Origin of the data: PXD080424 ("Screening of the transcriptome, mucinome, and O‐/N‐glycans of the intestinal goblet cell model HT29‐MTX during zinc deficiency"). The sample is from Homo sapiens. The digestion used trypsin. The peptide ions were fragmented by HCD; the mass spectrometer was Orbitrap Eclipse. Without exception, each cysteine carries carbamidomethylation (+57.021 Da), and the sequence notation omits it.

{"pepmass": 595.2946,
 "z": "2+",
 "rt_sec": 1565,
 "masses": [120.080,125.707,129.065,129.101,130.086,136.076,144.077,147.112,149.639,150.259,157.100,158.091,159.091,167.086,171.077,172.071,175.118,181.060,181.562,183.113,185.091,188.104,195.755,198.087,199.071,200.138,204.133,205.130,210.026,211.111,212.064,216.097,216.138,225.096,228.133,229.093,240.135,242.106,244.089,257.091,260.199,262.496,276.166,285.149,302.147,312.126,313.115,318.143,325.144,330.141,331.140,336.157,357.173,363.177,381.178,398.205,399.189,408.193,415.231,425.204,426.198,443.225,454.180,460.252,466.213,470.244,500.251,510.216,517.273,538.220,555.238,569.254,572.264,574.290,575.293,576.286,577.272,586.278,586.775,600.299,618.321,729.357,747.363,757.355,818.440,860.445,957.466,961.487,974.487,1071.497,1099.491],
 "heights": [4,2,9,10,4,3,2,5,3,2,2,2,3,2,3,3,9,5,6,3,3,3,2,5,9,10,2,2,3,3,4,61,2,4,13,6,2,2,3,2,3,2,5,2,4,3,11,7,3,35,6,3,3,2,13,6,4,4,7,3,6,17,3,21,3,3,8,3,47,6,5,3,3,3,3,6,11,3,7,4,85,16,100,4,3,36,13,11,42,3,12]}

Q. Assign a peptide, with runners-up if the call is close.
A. TNNLETGPSTR (confidence 0.99)

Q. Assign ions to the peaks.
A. y1-NH3 (158.091); y1 (175.118); int PS (185.091); a2 (188.104); b2-H2O (198.087); b2-NH3 (199.071); int NL-CO (200.138); b2 (216.097); int NL (228.133); int NN (229.093); y2 (276.166); a3 (302.147); b3-H2O (312.126); b3-NH3 (313.115); b3 (330.141); int NLE (357.173); a4 (415.231); b4-NH3 (426.198); b4 (443.225); y4 (460.252); y5-NH3 (500.251); y5 (517.273); b5-NH3 (555.238); b5 (572.264); prec-NH3^2+ (586.775); y6 (618.321); y7-H2O (729.357); y7 (747.363); y8 (860.445); y9-NH3 (957.466); y9 (974.487); y10-NH3 (1071.497)